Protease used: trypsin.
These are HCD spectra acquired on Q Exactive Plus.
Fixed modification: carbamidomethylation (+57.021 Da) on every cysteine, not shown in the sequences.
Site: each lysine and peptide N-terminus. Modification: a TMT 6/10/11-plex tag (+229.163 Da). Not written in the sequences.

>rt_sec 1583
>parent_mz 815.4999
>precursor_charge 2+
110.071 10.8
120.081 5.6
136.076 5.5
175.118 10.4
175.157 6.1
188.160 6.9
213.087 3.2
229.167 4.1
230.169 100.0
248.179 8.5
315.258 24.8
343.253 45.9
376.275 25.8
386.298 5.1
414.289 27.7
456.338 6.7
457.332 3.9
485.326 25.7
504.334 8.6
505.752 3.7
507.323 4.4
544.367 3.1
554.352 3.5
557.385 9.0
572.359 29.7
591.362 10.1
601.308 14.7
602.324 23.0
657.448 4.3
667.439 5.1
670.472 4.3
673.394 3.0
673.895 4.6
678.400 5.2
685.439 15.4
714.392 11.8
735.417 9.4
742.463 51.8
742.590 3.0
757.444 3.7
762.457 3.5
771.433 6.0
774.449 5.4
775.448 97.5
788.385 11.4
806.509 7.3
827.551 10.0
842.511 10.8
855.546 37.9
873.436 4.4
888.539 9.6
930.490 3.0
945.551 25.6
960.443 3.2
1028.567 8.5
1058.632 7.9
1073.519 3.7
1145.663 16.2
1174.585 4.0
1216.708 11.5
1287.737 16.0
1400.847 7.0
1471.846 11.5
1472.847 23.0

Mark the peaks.
230.169 whole tag | 775.448 y5 | 742.463 b6 | 343.253 b1 | 855.546 b7 | 572.359 b4 | 414.289 b2 | 376.275 y1 | 485.326 b3 | 945.551 y7 | 315.258 a1 | 1145.663 y9 | 1287.737 y11 | 685.439 b5 | 1216.708 y10 | 591.362 y3 | 827.551 a7 | 888.539 y6 | 504.334 y2 | 1058.632 y8 | 678.400 y4 | 667.439 b5-H2O | 386.298 a2 | 657.448 a5 | 457.332 a3 | 757.444 y5-H2O | 554.352 b4-H2O | 544.367 a4

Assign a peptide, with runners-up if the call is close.
LAASLGLPSSQK (0.99)

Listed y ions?
y1, y2, y3, y4, y5, y6, y7, y8, y9, y10 and y11.

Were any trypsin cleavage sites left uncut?
No.

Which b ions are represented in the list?
b1, b2, b3, b4, b5, b6 and b7.

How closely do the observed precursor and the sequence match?
Calculation gives m/z 815.5006, hence an error of -0.9 ppm.